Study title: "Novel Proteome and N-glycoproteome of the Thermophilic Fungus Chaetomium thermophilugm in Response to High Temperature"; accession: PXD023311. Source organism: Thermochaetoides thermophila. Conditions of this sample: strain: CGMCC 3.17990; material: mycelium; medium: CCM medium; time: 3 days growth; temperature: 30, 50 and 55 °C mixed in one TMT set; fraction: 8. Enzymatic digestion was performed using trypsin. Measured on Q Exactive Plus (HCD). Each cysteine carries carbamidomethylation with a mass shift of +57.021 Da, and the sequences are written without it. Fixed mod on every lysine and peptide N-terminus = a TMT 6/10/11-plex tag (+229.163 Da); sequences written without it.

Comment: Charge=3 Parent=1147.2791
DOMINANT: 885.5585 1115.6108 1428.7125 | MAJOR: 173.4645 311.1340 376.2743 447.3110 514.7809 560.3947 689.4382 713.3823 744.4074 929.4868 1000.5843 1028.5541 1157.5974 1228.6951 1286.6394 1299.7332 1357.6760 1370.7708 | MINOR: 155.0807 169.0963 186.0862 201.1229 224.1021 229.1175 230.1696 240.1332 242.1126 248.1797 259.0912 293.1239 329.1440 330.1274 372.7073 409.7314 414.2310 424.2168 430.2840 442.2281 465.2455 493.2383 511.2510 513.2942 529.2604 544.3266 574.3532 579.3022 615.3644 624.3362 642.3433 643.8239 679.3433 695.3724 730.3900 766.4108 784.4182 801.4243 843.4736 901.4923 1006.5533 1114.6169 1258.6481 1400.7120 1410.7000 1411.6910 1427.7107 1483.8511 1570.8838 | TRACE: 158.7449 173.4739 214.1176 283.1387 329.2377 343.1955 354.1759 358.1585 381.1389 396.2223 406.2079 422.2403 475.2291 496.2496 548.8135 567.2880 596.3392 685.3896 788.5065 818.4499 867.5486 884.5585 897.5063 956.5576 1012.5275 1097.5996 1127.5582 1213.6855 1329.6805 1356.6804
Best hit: VTNAEGQVEEAAPGSSLSLAAIDDPVELAK (high, 99%)
PTMs: only the fixed ones
Formula: C143[13C]8H249N35[15N]2O53
Calculated monoisotopic mass: 3438.8136 Da
Precursor mass error: +0.6 ppm
Share of listed intensity explained: 74%
Bonds covered: 25 of 29
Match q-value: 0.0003
From protein: Nucleoporin NIC96 (NIC96, G0S024)
Protein positions: 930-959
Protein's organism: Chaetomium thermophilum
Labelled peaks: 155.0807 internal PG | 169.0963 internal AP | 186.0862 internal NA | 201.1229 internal SL | 224.1021 internal PGS-H2O | 229.1175 internal VE | 230.1696 cleaved tag | 240.1332 internal AAP | 242.1126 internal PGS | 259.0912 internal EE | 329.1440 internal PGSS | 329.2377 b1 | 330.1274 internal EEA | 343.1955 internal SLAA | 358.1585 internal VEE | 376.2743 y1 | 430.2840 b2 | 442.2281 internal PGSSL | 447.3110 y2 | 529.2604 internal PGSSLS | 544.3266 b3 | 560.3947 y3 | 615.3644 b4 | 689.4382 y4 | 744.4074 b5 | 788.5065 y5 | 801.4243 b6 | 867.5486 y6-H2O | 885.5585 y6 | 901.4923 a7 | 929.4868 b7 | 1000.5843 y7 | 1006.5533 y18++ | 1028.5541 b8 | 1097.5996 y8-H2O | 1115.6108 y8 | 1157.5974 b9 | 1228.6951 y9 | 1258.6481 a10 | 1286.6394 b10 | 1299.7332 y10 | 1329.6805 a11 | 1357.6760 b11 | 1370.7708 y11 | 1400.7120 a12 | 1410.7000 b12-H2O | 1411.6910 b12-NH3 | 1428.7125 b12 | 1483.8511 y12 | 1570.8838 y13